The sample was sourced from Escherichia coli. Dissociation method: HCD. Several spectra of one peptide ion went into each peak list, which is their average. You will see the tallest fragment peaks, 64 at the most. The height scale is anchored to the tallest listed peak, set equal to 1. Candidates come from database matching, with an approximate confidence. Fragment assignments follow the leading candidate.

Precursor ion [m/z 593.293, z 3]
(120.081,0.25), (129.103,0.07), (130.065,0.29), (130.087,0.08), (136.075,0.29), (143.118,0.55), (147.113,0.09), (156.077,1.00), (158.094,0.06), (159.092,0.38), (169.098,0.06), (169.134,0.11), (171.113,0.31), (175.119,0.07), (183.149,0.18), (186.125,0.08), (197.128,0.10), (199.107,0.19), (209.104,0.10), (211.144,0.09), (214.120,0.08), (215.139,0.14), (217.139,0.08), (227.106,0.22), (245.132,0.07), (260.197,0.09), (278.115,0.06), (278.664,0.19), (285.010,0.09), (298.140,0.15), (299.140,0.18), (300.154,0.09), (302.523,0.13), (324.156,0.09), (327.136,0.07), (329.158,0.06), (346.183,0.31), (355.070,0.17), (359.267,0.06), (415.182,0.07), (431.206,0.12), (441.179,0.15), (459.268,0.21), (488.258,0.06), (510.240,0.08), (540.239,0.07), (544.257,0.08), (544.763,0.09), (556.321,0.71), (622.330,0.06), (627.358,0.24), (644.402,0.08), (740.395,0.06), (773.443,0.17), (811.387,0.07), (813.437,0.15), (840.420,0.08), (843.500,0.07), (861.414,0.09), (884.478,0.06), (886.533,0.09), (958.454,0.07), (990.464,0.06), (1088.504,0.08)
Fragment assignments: 136.075 [immonium Y] | 158.094 [y1-NH3] | 159.092 [immonium W] | 175.119 [y1] | 278.664 [y6++] | 298.140 [int(PEA)] | 299.140 [a2] | 327.136 [b2] | 329.158 [y4-NH3] | 346.183 [y4] | 441.179 [b3] | 459.268 [y5] | 556.321 [y6] | 627.358 [y7] | 813.437 [y8] | 884.478 [y9]
Best hit: YYNVQPEAWAPLGGGR (high)
Chemical formula: C82H116N22O23
Calculated mass: 1776.8584 Da
Cleavages seen: 9 of 15
Residues the ladder does not order: V4-E7